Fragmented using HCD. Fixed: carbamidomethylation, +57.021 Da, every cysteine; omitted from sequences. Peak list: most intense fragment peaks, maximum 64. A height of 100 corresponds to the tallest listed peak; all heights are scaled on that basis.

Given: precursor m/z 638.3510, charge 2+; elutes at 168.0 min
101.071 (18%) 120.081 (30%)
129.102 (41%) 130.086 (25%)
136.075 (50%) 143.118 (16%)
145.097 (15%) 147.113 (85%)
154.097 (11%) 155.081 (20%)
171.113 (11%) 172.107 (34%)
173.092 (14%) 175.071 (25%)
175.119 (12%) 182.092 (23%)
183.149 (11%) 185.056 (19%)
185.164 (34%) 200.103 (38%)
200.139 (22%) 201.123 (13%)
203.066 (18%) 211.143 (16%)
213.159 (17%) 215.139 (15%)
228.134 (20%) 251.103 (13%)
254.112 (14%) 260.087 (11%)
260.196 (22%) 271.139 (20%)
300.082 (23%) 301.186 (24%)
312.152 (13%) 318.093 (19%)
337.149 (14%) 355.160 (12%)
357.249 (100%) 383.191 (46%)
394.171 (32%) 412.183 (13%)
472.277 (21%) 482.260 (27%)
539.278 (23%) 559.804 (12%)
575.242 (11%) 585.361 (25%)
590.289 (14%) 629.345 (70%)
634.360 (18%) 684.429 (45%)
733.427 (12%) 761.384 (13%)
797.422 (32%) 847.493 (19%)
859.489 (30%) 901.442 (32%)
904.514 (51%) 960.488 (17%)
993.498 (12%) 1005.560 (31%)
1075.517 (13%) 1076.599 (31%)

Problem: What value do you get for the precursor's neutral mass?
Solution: The m/z less the proton mass (1.00728), all multiplied by 2, is 1274.687 Da.

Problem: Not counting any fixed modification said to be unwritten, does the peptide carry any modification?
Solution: No, none to report.

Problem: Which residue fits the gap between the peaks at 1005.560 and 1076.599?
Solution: gap=71.039; residue=alanine (A); residue mass=71.037

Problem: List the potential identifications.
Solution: {"QAATGYVIDPIK": "confident, 99%"}

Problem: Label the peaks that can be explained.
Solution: 101.071 (a1); 129.102 (y1-H2O); 130.086 (y1-NH3); 136.075 (imm. Y); 145.097 (AT-CO internal); 147.113 (y1); 155.081 (AT-H2O internal); 172.107 (a2); 173.092 (AT internal); 182.092 (b2-H2O); 183.149 (PI-CO internal); 185.164 (VI-CO internal); 200.103 (b2); 211.143 (PI internal); 213.159 (VI internal); 254.112 (b3-NH3); 260.196 (y2); 271.139 (b3); 355.160 (b4-NH3); 357.249 (y3); 412.183 (b5-NH3); 472.277 (y4); 575.242 (b6-NH3); 585.361 (y5); 629.345 (prec-H2O++); 684.429 (y6); 847.493 (y7); 901.442 (b9-H2O); 904.514 (y8); 1005.560 (y9); 1076.599 (y10)

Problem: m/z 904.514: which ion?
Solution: Ion: y8. m/z: 904.514. Corresponds to the last 8 residues (GYVIDPIK), charge 1+.

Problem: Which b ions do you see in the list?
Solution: b2 and b3.

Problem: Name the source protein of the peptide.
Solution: Plectin (PLEC, Q15149), residues 4107 to 4118.

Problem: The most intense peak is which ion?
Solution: That's y3 at m/z 357.249, in other words the last 3 residues (PIK), charge 1+.